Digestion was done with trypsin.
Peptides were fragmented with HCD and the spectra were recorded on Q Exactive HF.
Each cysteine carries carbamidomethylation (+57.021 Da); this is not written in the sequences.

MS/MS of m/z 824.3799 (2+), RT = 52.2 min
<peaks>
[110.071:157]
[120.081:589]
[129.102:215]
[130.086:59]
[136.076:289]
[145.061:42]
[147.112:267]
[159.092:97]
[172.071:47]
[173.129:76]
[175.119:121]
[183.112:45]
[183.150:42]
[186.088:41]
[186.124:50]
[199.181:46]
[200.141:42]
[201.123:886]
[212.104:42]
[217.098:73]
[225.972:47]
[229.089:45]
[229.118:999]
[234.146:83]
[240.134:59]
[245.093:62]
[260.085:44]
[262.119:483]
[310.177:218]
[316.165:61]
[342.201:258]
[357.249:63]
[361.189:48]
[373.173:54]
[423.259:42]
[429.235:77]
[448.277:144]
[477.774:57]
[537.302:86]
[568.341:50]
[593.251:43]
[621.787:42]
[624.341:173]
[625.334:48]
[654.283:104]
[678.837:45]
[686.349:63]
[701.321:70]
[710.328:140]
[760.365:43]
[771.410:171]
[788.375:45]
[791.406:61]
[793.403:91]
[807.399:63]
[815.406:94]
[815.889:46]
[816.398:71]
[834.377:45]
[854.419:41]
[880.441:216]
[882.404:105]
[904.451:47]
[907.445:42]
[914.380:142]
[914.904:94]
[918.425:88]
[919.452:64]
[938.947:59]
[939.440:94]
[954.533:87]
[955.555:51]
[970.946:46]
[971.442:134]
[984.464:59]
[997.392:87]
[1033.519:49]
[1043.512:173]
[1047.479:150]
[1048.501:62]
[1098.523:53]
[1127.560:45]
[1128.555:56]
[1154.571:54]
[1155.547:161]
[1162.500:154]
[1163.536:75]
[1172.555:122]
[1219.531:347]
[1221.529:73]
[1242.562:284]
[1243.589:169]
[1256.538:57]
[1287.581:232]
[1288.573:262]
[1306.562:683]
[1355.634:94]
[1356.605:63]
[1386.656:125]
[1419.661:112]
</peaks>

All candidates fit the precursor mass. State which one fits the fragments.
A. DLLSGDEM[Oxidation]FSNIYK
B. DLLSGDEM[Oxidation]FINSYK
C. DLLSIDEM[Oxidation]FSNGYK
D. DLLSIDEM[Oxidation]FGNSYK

Selected: A, DLLSGDEM[Oxidation]FSNIYK.

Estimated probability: 0.99
Ion assignments:
229.118  b2
201.123  a2
1306.562  y11
120.081  immonium F
1219.531  y10
136.076  immonium Y
1242.562  y11-CH4SO
147.112  y1
342.201  b3
310.177  y2
129.102  y1-H2O
624.341  y5
771.410  y6
1162.500  y9
1047.479  y8
710.328  y12²⁺
1419.661  y12
918.425  y7
537.302  y4
429.235  b4
701.321  y12-H2O²⁺
130.086  y1-NH3
373.173  LSGD internal
260.085  SGD internal
145.061  SG internal
423.259  y3